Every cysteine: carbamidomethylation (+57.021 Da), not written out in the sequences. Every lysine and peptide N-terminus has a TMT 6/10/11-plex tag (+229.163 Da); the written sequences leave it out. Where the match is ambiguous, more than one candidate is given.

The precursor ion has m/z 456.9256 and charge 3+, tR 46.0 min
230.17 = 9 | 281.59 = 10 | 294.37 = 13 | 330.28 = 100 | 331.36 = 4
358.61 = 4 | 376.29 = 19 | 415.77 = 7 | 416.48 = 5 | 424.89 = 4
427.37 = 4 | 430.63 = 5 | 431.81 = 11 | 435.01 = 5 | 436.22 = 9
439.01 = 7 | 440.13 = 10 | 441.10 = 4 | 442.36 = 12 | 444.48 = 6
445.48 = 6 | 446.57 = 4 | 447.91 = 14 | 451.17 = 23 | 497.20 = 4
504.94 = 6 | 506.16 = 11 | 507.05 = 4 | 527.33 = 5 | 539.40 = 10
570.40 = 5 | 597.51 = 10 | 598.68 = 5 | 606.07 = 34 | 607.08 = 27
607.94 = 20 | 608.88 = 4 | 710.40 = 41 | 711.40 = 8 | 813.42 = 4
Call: RTGDGNYK
Estimated probability: 95%
Other possibilities: none
Modified residues: only the fixed ones | Chemical formula: C53[13C]8H99N15[15N]2O18 | Monoisotopic mass: 1367.7563 Da | Error: -1.0 ppm | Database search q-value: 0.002 | Taxon: Homo sapiens
Ions assigned:
230.17 = 9 = none | 281.59 = 10 = none | 294.37 = 13 = none | 330.28 = 100 = b4^2 | 331.36 = 4 = none
358.61 = 4 = b5^2 | 376.29 = 19 = y1 | 415.77 = 7 = b6^2 | 416.48 = 5 = none | 424.89 = 4 = none
427.37 = 4 = none | 430.63 = 5 = none | 431.81 = 11 = none | 435.01 = 5 = none | 436.22 = 9 = none
439.01 = 7 = none | 440.13 = 10 = none | 441.10 = 4 = none | 442.36 = 12 = none | 444.48 = 6 = none
445.48 = 6 = none | 446.57 = 4 = none | 447.91 = 14 = none | 451.17 = 23 = p-H2O^3 | 497.20 = 4 = b7^2
504.94 = 6 = none | 506.16 = 11 = none | 507.05 = 4 = none | 527.33 = 5 = b3-NH3 | 539.40 = 10 = y2
570.40 = 5 = none | 597.51 = 10 = none | 598.68 = 5 = none | 606.07 = 34 = none | 607.08 = 27 = none
607.94 = 20 = none | 608.88 = 4 = none | 710.40 = 41 = y4 | 711.40 = 8 = y4+i | 813.42 = 4 = b6-NH3

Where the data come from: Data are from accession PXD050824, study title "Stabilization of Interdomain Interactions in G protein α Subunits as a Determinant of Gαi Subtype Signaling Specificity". organism=Homo sapiens. The digestion used trypsin. Fragmentation: CID; instrument: Orbitrap Fusion. Low-resolution MS/MS; allow 0.5 m/z on fragment masses.